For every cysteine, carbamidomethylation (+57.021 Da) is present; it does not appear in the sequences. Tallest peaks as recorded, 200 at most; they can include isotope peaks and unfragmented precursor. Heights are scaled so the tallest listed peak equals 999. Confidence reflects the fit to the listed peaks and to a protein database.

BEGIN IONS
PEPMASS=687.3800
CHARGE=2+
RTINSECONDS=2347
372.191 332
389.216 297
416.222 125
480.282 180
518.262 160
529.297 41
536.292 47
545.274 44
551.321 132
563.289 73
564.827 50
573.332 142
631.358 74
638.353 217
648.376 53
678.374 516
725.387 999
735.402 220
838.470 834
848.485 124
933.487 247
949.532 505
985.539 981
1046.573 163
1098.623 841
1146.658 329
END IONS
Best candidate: QFLFISSAGIYK
Estimated confidence: confident
Formula: C67H100N14O17; Calculated mass: 1372.7391 Da; Matched intensity: 76%; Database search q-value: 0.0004; Residues whose order the peaks leave open: Q1-F2, G9-K12
Interpreted peaks: y4 (480.282) | y5 (551.321) | y6 (638.353) | y7 (725.387) | y8 (838.470) | y9 (985.539) | y10 (1098.623) | b3 (389.216) | b4 (536.292) | b3-NH3 (372.191) | b5-H2O (631.358) | b9-H2O (933.487) | b10-H2O (1046.573) | prec-H2O^2+ (678.374)

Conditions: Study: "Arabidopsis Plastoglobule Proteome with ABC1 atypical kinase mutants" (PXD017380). Sampled organism(s): Arabidopsis thaliana. Sample conditions: strain: Col-0; time: 2.5 weeks growth; medium: soil, 16 hour photoperiod. Proteolytic enzyme: trypsin. The spectra were recorded on Q Exactive.